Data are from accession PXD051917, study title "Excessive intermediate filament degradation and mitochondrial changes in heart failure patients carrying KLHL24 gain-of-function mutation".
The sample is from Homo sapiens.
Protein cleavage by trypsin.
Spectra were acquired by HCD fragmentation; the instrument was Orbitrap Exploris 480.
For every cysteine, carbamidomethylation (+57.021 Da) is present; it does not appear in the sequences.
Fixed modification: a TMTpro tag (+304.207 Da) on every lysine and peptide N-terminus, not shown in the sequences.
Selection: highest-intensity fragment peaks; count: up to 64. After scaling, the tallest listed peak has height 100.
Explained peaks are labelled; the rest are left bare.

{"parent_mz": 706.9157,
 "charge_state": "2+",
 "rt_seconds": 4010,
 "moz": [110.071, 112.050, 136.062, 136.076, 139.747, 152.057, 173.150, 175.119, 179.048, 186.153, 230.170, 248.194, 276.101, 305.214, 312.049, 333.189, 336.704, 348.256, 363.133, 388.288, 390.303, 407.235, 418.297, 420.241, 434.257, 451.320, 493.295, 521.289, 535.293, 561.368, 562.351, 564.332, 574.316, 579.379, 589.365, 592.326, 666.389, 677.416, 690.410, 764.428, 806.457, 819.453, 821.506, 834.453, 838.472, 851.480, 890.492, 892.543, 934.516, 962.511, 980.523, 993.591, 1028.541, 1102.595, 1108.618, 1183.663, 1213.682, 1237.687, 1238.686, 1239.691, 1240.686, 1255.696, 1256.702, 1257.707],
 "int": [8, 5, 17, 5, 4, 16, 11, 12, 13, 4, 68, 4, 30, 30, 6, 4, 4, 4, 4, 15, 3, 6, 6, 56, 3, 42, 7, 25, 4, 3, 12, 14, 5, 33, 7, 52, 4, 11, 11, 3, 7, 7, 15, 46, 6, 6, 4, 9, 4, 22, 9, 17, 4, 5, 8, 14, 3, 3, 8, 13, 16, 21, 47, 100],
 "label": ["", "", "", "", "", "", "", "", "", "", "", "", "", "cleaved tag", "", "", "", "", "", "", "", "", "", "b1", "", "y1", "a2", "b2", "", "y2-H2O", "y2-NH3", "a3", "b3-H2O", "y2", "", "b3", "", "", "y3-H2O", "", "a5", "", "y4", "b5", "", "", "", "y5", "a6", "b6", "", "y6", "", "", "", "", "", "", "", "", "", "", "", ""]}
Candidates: {"DTALEQK": "probable"}
PTMs: only the fixed ones | Calculated mass: 1411.8168 Da | Explained intensity: 43% | Bonds covered: 5 of 6 | Observed mass: 1411.817 Da | Stretches of unproven order: L4-E5